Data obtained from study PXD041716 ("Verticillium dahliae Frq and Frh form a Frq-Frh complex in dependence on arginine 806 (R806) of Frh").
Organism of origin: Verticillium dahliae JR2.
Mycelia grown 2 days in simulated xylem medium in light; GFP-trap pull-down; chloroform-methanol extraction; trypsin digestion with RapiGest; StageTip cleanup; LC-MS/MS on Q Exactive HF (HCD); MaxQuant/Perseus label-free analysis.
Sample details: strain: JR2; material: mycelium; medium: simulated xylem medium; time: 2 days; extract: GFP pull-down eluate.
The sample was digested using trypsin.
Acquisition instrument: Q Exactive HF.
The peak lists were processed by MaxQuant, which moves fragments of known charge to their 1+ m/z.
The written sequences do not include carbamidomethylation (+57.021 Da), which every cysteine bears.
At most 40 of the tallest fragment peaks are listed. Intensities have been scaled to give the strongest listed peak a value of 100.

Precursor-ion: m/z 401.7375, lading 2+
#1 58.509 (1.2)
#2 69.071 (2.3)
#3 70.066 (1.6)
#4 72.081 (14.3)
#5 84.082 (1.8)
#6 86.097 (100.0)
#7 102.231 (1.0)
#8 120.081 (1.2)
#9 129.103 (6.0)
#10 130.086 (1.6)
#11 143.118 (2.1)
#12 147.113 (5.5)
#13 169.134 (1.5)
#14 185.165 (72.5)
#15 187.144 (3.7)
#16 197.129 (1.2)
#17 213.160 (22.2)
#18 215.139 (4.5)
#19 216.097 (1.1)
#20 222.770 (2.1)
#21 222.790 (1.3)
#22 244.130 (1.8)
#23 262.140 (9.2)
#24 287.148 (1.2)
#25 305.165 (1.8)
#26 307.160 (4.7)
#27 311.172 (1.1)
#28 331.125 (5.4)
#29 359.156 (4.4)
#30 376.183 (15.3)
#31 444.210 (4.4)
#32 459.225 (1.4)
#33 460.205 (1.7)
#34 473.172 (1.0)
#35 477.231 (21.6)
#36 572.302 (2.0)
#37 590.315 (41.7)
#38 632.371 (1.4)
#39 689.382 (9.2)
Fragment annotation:
imm V	72.081
imm K-NH3	84.082
imm L/I	86.097
y1-H2O	129.103
y1-NH3	130.086
y1	147.113
a2	185.165
internal-IT-CO	187.144
internal-IT-H2O	197.129
b2	213.160
internal-IT	215.139
internal-TN	216.097
y2-H2O	244.130
y2	262.140
y5-NH3²⁺	287.148
internal-TND	331.125
y3-NH3	359.156
y3	376.183
internal-ITND	444.210
y4-H2O	459.225
y4-NH3	460.205
y4	477.231
y5-H2O	572.302
y5	590.315
y6	689.382
Candidates, best first:
* IVITNDK (confidence 0.99)
Theoretical neutral mass: 801.4596 Da | Bond coverage: 6 of 6 | Source protein: Hsp70-like protein (BJF96_g302, A0A2J8E5I6) | Protein's organism: Verticillium dahliae | Neutral mass: 801.460 Da | Stretches of unproven order: none